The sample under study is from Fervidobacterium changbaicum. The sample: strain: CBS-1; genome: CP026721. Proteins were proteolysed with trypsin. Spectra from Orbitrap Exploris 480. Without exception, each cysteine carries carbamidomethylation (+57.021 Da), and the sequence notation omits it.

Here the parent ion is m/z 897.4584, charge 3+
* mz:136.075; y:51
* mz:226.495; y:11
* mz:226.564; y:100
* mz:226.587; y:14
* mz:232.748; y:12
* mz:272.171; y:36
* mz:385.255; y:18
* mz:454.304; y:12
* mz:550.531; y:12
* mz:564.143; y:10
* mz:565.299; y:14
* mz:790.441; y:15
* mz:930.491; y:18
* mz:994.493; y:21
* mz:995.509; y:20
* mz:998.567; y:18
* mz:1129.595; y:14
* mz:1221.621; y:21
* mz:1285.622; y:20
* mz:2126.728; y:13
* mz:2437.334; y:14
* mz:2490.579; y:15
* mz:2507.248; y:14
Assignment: VGDKVEVTGIMYLYQGM[Oxidation]YEILPR (90%)
Mods: oxidation on M17 | Calculated monoisotopic mass: 2689.3495 Da | Error: +1.4 ppm | Matched intensity: 43% | Bonds covered: 6 of 22 | Species: Fervidobacterium changbaicum | Observed mass: 2689.353 Da
Fragment matches: 272.171 -> y2 +PR; 385.255 -> y3 +L; 790.441 -> y6 +YEI; 994.493 -> y8 +GM[Oxidation]; 1285.622 -> y10 +YQ; 1129.595 -> b11; 565.299 -> b11++; 1221.621 -> y10-CH4SO; 136.075 -> Y immonium